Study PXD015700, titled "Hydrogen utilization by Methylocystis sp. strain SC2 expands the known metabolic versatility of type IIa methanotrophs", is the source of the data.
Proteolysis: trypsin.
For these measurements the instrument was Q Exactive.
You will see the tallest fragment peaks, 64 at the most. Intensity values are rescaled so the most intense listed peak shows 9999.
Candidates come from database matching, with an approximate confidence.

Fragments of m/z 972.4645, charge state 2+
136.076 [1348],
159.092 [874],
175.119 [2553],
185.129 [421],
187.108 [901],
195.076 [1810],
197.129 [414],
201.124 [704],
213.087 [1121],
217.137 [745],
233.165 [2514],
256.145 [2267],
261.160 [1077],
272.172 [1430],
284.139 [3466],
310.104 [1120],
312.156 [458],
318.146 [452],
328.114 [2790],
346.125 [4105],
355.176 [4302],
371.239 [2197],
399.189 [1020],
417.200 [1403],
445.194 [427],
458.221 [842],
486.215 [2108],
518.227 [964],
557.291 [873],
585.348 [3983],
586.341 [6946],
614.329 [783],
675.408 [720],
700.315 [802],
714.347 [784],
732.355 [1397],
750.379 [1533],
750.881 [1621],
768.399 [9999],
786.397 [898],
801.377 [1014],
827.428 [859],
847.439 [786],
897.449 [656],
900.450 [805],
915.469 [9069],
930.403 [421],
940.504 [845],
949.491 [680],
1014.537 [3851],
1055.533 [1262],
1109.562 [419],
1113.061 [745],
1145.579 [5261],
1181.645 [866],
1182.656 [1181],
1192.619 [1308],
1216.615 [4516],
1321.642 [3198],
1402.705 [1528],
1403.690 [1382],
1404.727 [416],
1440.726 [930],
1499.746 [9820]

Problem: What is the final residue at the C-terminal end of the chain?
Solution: Arginine (R)

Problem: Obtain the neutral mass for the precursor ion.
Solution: The value is 1942.914 Da, the product of (m/z − 1.00728) and 2.

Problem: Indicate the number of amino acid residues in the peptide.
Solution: 18 amino acid residues.

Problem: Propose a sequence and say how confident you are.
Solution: ETDVPWAMVFPGAGDVPR
Confidence: 0.99

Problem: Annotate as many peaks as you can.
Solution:
* 175.12 = y1
* 272.17 = y2
* 371.24 = y3
* 614.33 = y6
* 768.40 = y8
* 915.47 = y9
* 1014.54 = y10
* 1145.58 = y11
* 1216.62 = y12
* 1402.71 = y13
* 1499.75 = y14
* 750.38 = y14^2+
* 346.13 = b3
* 445.19 = b4
* 930.40 = b8
* 213.09 = b2-18
* 328.11 = b3-18
* 417.20 = a4
* 197.13 = int. VP
* 256.15 = int. PW-28
* 284.14 = int. PW
* 312.16 = int. DVP
* 355.18 = int. PWA
* 486.22 = int. PWAM
* 732.36 = int. PWAMVF
* 159.09 = immonium W
* 750.88 = y14^2+ 13C

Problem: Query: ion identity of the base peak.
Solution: You are looking at y8 at m/z 768.399, which corresponds to the last 8 residues (PGAGDVPR), charge 1+.

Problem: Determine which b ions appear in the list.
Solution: b3, b4 and b8.

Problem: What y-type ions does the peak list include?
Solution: y1, y2, y3, y6, y8, y9, y10, y11, y12, y13 and y14.

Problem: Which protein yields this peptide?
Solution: Phosphatidylglycerol--prolipoprotein diacylglyceryl transferase (lgt, A0A3G8M779, Methylocystis rosea), residues 162 to 179.